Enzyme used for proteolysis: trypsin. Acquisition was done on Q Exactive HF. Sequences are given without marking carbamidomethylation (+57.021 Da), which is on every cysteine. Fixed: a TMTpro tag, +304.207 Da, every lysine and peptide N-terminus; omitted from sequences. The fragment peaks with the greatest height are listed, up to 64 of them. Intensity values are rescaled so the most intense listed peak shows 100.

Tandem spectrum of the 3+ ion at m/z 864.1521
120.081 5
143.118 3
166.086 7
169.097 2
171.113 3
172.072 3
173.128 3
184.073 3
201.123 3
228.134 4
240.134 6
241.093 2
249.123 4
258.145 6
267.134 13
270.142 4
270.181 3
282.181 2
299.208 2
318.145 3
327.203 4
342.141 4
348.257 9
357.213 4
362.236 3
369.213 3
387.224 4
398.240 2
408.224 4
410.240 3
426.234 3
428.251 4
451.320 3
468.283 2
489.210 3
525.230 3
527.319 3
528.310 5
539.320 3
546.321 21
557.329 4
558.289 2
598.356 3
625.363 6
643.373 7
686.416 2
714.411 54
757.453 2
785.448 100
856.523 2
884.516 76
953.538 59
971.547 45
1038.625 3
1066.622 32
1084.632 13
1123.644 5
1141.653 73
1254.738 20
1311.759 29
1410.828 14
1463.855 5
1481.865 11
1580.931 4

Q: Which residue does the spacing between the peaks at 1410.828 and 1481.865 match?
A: With a residue mass of 71.037, alanine (A) matches the gap of 71.037.

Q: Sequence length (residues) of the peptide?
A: 25 amino acid residues.

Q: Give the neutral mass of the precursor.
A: The neutral mass is 2589.434 Da, from (m/z − 1.00728) × 3.

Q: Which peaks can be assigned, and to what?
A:
y1+ +F 166.086
y2+ +T 267.134
y5+ +NGS 525.230
b1+ +G 362.236
b3+ +PS 546.321
b4+ +P 643.373
b5+ +A 714.411
b6+ +A 785.448
b7+ +V 884.516
b8+ +S 971.547
b9+ +L 1084.632
b10+ +G 1141.653
b11+ +L 1254.738
b12+ +G 1311.759
b13+ +V 1410.828
b14+ +A 1481.865
b15+ +V 1580.931
y2-H2O+ 249.123
b3-H2O+ 528.310
b4-H2O+ 625.363
b8-H2O+ 953.538
b9-H2O+ 1066.622
b10-H2O+ 1123.644
b14-H2O+ 1463.855
a5+ 686.416
a6+ 757.453
a7+ 856.523
internal AV-CO 143.118
internal PA 169.097
internal AV 171.113
internal NG 172.072
internal SL-CO 173.128
internal SL 201.123
internal GLG 228.134
internal PAA 240.134
internal AVS 258.145
internal LGV 270.181
internal LVN 327.203
internal VSLG 357.213
internal VSSL 387.224
internal PAAVS 426.234
internal PAAVSL 539.320
F immonium 120.081

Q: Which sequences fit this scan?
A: GPSPAAVSLGLGVAVVSSLVNGSTF, almost certain, 99%

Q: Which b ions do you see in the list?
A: b1, b3, b4, b5, b6, b7, b8, b9, b10, b11, b12, b13, b14 and b15.